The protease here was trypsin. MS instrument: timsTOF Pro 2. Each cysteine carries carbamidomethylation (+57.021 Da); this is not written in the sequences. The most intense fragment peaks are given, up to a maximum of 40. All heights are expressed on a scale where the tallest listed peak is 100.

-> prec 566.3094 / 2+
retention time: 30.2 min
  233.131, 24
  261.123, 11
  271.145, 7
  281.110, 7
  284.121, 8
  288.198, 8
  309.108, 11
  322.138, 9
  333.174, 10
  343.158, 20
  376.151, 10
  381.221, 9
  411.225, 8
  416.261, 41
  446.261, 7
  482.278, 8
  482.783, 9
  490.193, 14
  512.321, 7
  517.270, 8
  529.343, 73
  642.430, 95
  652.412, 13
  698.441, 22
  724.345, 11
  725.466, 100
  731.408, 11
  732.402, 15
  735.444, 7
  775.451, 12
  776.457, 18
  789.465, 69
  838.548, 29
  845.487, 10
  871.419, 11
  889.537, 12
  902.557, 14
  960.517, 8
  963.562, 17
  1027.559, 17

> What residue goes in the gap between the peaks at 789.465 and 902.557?
The step is 113.092; leucine or isoleucine (L/I) has residue mass 113.084 and matches it.

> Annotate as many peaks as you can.
ion	m/z
y2	288.198
y3	416.261
y4	529.343
y5	642.430
y6	789.465
y7	902.557
b3	343.158
b4	490.193
y4-NH3	512.321
y6-CH4SO	725.466
y7-CH4SO	838.548
DIM(ox) internal	376.151

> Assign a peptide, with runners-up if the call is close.
#1 NDIM(ox)LLQLR | very strong
Probably co-isolated: M(ox)LFDYLADK (2+), giving y3 333.174, y4 446.261, y6 724.345, y7 871.419